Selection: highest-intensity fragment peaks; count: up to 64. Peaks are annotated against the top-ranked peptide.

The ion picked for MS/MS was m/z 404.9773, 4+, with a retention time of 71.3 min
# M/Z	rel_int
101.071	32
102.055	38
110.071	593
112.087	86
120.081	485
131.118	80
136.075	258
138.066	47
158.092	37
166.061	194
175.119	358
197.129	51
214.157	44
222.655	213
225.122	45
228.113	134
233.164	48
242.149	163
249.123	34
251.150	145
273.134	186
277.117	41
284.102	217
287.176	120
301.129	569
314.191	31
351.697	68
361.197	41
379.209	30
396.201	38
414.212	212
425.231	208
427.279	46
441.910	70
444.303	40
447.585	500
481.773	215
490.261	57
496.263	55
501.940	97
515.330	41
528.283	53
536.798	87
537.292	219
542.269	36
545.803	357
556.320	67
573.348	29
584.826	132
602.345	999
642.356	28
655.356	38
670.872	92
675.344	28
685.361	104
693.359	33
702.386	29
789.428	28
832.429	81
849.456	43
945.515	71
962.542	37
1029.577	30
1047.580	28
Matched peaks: {"immonium Q": 101.071, "immonium E": 102.055, "immonium H": 110.071, "immonium R-NH3": 112.087, "immonium F": 120.081, "immonium Y": 136.075, "y1-NH3": 158.092, "y1": 175.119, "y3^2": 222.655, "LQ internal": 242.149, "FE-CO internal": 249.123, "HL internal": 251.150, "YH-CO internal": 273.134, "FE internal": 277.117, "y4^2": 287.176, "YH internal": 301.129, "y2-NH3": 314.191, "y5^2": 351.697, "HLQ internal": 379.209, "b3-H2O": 396.201, "b3": 414.212, "y6^2": 425.231, "y3-NH3": 427.279, "y3": 444.303, "y10^3": 447.585, "y7^2": 481.773, "y11^3": 501.940, "y8-H2O^2": 536.798, "y8-NH3^2": 537.292, "YHLQ internal": 542.269, "y8^2": 545.803, "y4-NH3": 556.320, "y4": 573.348, "y9^2": 602.345, "b5": 655.356, "y10^2": 670.872, "y5-NH3": 685.361, "y5": 702.386, "y6-NH3": 832.429, "y6": 849.456, "y7-NH3": 945.515, "y7": 962.542}
Candidates:
1. IYHLQLFEELRR	confident
Formula: C75H117N21O19; Calculated monoisotopic mass: 1615.8835 Da; Bonds covered: 10 of 11; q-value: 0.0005; Source protein: Pyruvate kinase PKM (PKM, P14618); Residues: 389-400; Organism: Homo sapiens; Observed mass: 1615.880 Da; Termini: one end was not made by the enzyme; Residues the ladder does not order: L10-R11

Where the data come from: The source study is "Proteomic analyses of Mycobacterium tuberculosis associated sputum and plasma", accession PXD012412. The study covers Mycobacterium tuberculosis and Homo sapiens. Conditions of this sample: extract: FASP tryptic digest. Proteolysis was carried out with trypsin. The instrument in this experiment was Q Exactive; ions were fragmented by HCD.